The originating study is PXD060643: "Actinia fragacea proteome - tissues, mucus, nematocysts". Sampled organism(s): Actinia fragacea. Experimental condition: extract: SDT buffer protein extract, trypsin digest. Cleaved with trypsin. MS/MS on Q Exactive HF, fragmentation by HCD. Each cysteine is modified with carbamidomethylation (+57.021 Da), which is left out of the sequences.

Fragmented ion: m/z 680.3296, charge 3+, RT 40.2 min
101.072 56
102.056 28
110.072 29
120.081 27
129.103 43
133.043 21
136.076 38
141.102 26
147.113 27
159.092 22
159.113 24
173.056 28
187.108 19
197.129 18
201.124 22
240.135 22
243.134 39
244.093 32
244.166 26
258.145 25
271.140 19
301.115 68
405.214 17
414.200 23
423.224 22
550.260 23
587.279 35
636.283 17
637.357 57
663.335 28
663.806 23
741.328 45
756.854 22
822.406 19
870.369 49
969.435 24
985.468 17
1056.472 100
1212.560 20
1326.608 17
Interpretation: GDQLLSVNGVSVEGENHER [near certain]
Modifications: none | Calculated monoisotopic mass: 2037.9716 Da | Precursor error: -2.2 ppm | Share of listed intensity explained: 45% | Cleavages seen: 10 of 18 | Precursor neutral mass: 2037.967 Da | Stretches of unproven order: G1-D2, S6-V7, G9-V10, G14-R19
Interpreted peaks: 101.07 -> Imm-Q | 102.06 -> Imm-E | 110.07 -> Imm-H | 173.06 -> b2+ | 271.14 -> internal-VNG | 301.12 -> b3+ | 414.20 -> b4+ | 663.81 -> y12++ | 741.33 -> y6+ | 756.85 -> y14++ | 870.37 -> y7+ | 969.44 -> y8+ | 1056.47 -> y9+ | 1212.56 -> y11+ | 1326.61 -> y12+